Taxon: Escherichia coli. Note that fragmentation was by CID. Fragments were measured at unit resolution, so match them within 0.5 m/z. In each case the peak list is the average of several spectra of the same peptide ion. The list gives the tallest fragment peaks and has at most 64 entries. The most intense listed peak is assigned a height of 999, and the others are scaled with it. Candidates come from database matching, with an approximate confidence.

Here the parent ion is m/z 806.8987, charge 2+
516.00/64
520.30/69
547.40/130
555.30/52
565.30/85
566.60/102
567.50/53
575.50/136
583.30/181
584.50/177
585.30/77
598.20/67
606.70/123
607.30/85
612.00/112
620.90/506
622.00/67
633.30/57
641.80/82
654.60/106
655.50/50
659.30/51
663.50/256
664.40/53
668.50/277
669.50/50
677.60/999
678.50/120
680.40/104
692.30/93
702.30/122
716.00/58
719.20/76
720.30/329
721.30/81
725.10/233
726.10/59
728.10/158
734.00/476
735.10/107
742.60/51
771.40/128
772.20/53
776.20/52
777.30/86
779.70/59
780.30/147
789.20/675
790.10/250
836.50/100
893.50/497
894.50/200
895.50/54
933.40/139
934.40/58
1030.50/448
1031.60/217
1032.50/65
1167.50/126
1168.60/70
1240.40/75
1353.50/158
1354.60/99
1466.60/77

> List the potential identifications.
#1 ASGTEHHGGVC[Carbamidomethyl]FLIK (prob. 0.99)

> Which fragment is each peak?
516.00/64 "y9(2+)"
520.30/69 "y4"
547.40/130 "b11(2+)"
555.30/52 "a6"
565.30/85 "b6-H2O"
566.60/102 "?"
567.50/53 "?"
575.50/136 "?"
583.30/181 "b6"
584.50/177 "?"
585.30/77 "?"
598.20/67 "?"
606.70/123 "?"
607.30/85 "?"
612.00/112 "?"
620.90/506 "b12(2+)"
622.00/67 "?"
633.30/57 "?"
641.80/82 "?"
654.60/106 "?"
655.50/50 "?"
659.30/51 "?"
663.50/256 "?"
664.40/53 "?"
668.50/277 "?"
669.50/50 "?"
677.60/999 "b13(2+)"
678.50/120 "?"
680.40/104 "y5"
692.30/93 "a7"
702.30/122 "b7-H2O"
716.00/58 "?"
719.20/76 "?"
720.30/329 "b7"
721.30/81 "b7 13C"
725.10/233 "?"
726.10/59 "?"
728.10/158 "y13(2+)"
734.00/476 "b14(2+)"
735.10/107 "?"
742.60/51 "?"
771.40/128 "y14(2+)"
772.20/53 "?"
776.20/52 "?"
777.30/86 "b8"
779.70/59 "?"
780.30/147 "?"
789.20/675 "?"
790.10/250 "?"
836.50/100 "y7"
893.50/497 "y8"
894.50/200 "y8 13C"
895.50/54 "?"
933.40/139 "b10"
934.40/58 "b10 13C"
1030.50/448 "y9"
1031.60/217 "y9 13C"
1032.50/65 "?"
1167.50/126 "y10"
1168.60/70 "y10 13C"
1240.40/75 "b12"
1353.50/158 "b13"
1354.60/99 "b13 13C"
1466.60/77 "b14"

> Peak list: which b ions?
b6, b7, b8, b10, b11, b12, b13 and b14.